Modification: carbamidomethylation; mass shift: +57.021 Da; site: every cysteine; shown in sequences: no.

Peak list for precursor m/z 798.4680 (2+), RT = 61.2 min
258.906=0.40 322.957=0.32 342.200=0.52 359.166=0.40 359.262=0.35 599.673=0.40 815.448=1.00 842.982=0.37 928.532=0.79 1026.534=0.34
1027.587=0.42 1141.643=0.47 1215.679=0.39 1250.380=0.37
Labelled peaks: 815.45 (y7+) | 928.53 (y8+ +L) | 1141.64 (y10+ +NV) | 342.20 (b3+ +LLD)
Plausible peptides:
#1 LLDINVLGVFHTVR (prob. 0.90)
Formula: C74H122N20O19
Theoretical neutral mass: 1594.9195 Da
Error: +1.2 ppm
Intensity explained: 43%
From protein: Short-chain dehydrogenase/reductase SDR (MSMEI_4090, I7FPA9)
Location: 111-124
Protein's organism: Mycolicibacterium smegmatis

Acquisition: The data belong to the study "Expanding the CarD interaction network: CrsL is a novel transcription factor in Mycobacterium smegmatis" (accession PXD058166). The sample is from Mycolicibacterium smegmatis. Sample details: material: cells; genotype: CarD-FLAG; treatment: anhydrotetracycline induction; dose: 1 ng/mL anhydrotetracycline; time: stationary phase (24 h); medium: Middlebrook 7H9 with 0.2% glycerol and 0.05% Tween 80; extract: anti-FLAG immunoprecipitation eluate. The proteins had been digested by trypsin. These are HCD spectra acquired on Orbitrap Fusion Lumos.